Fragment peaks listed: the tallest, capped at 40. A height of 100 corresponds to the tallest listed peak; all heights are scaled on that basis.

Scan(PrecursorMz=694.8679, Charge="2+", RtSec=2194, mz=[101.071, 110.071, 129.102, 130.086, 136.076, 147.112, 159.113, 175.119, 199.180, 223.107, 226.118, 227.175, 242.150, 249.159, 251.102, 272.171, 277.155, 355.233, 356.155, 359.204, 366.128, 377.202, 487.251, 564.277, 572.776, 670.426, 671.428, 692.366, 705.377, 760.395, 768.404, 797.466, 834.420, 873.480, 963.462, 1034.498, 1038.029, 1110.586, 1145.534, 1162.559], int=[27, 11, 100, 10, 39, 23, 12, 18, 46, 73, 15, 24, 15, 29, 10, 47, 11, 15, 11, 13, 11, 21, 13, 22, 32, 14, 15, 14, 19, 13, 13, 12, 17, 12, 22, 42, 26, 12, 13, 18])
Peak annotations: 129.10 y1-H2O | 199.18 a2 | 1034.50 y9 | 572.78 y10-H2O²⁺ | 101.07 Q immonium | 227.18 b2 | 147.11 y1 | 963.46 y8 | 377.20 y3 | 705.38 y6 | 1162.56 y10 | 834.42 y7 | 355.23 b3 | 1145.53 y10-NH3 | 130.09 y1-NH3
Proposed peptide: ILQAEESQITEK
Conf.: 99%
Runners-up: none close
Precursor mass error: +1.3 ppm
Bonds covered: 7 of 11
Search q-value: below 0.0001
Precursor neutral mass: 1387.721 Da
Residues the ladder does not order: S7-I9, T10-E11

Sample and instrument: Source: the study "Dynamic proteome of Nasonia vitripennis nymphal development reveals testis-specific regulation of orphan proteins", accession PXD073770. The sample material stems from Nasonia vitripennis. Digestion was done with trypsin. Spectra were acquired on Q Exactive HF.